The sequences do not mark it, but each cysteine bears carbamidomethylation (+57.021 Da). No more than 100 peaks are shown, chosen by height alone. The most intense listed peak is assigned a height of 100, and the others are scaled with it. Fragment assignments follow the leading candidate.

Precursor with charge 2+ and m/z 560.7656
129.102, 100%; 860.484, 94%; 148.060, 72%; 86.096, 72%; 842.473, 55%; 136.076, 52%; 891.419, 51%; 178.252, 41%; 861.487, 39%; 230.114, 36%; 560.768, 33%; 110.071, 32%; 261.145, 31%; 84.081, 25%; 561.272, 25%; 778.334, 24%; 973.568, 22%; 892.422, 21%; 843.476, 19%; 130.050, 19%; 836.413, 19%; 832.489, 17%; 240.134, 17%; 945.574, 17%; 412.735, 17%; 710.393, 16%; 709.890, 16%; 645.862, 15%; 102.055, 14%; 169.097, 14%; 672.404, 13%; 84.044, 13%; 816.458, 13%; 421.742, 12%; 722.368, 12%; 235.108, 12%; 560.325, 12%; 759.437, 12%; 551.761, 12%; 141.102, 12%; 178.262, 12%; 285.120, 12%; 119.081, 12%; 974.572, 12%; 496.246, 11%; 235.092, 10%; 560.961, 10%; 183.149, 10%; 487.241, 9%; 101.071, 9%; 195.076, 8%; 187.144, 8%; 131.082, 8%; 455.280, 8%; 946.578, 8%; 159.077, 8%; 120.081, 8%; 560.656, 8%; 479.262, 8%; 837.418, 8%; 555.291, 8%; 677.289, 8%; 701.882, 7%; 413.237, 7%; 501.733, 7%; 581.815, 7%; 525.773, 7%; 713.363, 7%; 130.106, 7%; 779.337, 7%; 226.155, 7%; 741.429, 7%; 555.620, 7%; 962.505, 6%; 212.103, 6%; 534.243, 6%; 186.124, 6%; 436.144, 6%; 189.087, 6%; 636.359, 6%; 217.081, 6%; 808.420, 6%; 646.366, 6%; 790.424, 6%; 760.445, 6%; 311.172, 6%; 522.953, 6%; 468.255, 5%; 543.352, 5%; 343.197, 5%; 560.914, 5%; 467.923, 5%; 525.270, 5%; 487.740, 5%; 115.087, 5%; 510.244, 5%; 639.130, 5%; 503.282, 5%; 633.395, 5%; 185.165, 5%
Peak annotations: 148.06 y1, 86.10 imm(L/I), 891.42 y7, 230.11 b2, 560.77 parent 2+, 110.07 imm(H), 561.27 parent 2+ isotope, 778.33 y6, 892.42 y7 isotope, 130.05 y1-H2O, 836.41 b7, 102.06 imm(E), 84.04 imm(E-H2O), 551.76 parent-H2O 2+, 285.12 y2, 487.24 b8 2+, 101.07 imm(Q), 837.42 b7 isotope, 677.29 y5, 501.73 y8-NH3 2+, 779.34 y6 isotope, 212.10 b2-H2O, 436.14 y3, 808.42 a7, 343.20 b3, 487.74 b8 2+ isotope, 510.24 y8 2+
Match: TQITQIEHE and a sodium ion in place of a proton (+21.982 Da), position not fixed by the fragments
Estimated confidence: good

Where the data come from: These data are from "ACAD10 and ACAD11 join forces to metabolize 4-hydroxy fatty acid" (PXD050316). Sample source (organism): Homo sapiens. The study examines how ACAD10 and ACAD11 metabolize 4-hydroxy fatty acids and how ACAD10 is internally cleaved during maturation. This dataset contains proteomic analysis of HA-tagged ACAD10 pulled down from HepG2 cells, used to map the internal cleavage site of ACAD10 by searching with trypsin or GluC (semi-specific) digestion settings. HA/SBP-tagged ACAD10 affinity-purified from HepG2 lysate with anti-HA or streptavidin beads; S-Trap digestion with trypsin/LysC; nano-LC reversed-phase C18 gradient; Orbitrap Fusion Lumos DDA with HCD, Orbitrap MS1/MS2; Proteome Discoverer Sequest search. Conditions of this sample: material: cell lysate affinity pull-down; extract: anti-HA pull-down. Proteins were digested with Glu-C. How were the spectra acquired? On Orbitrap Fusion Lumos, using HCD.